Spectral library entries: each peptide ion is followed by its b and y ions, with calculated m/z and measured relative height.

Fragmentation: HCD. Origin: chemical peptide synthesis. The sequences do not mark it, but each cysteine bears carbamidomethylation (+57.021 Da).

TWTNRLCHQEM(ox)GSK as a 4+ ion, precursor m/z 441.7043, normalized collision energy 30
• 147.113;26% <y1+>
• 234.145;4% <y2+>
• 288.134;20% <b2+>
• 291.166;9% <y3+>
• 416.685;4% <y7++>
• 438.202;13% <y4+>
• 459.212;9% <y11+++>
• 492.894;100% <y12+++>
• 496.700;3% <y8++>
• 554.921;18% <y13+++>
• 567.244;12% <y5+>
• 631.292;10% <y10++>
• 688.314;8% <y11++>
• 695.303;12% <y6+>
• 738.838;23% <y12++>

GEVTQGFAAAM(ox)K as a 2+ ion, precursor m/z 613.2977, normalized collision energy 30
• 147.113;38% <y1+>
• 187.071;78% <b2+>
• 286.140;44% <b3+>
• 294.148;25% <y2+>
• 365.185;25% <y3+>
• 387.187;34% <b4+>
• 420.208;7% <y8++>
• 436.222;38% <y4+>
• 470.731;25% <y9++>
• 507.260;30% <y5+>
• 520.266;7% <y10++>
• 584.787;9% <y11++>
• 654.328;24% <y6+>
• 711.349;100% <y7+>
• 839.408;40% <y8+>
• 940.456;56% <y9+>
• 1039.524;10% <y10+>

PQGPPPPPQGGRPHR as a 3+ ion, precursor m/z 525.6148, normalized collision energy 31
• 175.119;7% <y1+>
• 226.119;23% <b2+>
• 283.140;8% <b3+>
• 501.273;5% <y9++>
• 549.799;18% <y10++>
• 598.326;36% <y11++>
• 646.852;27% <y12++>
• 675.363;100% <y13++>
• 739.392;7% <y14++>
• 1098.592;3% <y10+>